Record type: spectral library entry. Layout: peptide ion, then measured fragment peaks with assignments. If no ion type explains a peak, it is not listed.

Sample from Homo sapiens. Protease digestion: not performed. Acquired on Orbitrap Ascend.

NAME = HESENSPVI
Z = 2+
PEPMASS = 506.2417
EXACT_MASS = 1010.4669
| Product m/z | rel. int. | annotation |
| :--- | :--- | :--- |
| 110.071 | 0.088 | H immonium |
| 132.102 | 0.087 | y1 |
| 267.109 | 0.071 | b2 |
| 328.224 | 0.081 | y3 |
| 597.225 | 0.133 | b5 |
| 656.263 | 0.033 | a6 |
| 666.248 | 1.000 | b6-H2O |
| 684.259 | 0.988 | b6 |
| 763.300 | 0.260 | b7-H2O |
| 781.305 | 0.110 | b7 |
| 852.385 | 0.100 | a8 |
| 862.371 | 0.043 | b8-H2O |
| 863.355 | 0.064 | b8-NH3 |
| 880.380 | 0.499 | b8 |
//
Confidence: 0.99

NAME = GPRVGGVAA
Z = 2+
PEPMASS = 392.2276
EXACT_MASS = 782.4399
| Product m/z | rel. int. | annotation |
| :--- | :--- | :--- |
| 161.092 | 0.204 | y2 |
| 311.183 | 0.028 | b3 |
| 338.698 | 0.018 | b8-H2O++ |
| 467.273 | 0.035 | b5 |
| 496.301 | 0.024 | a6 |
| 524.295 | 0.187 | b6 |
| 566.339 | 0.016 | internal-PRVGGV |
| 623.364 | 1.000 | b7 |
| 666.408 | 0.352 | a8 |
| 694.402 | 0.355 | b8 |
//
Confidence: 0.99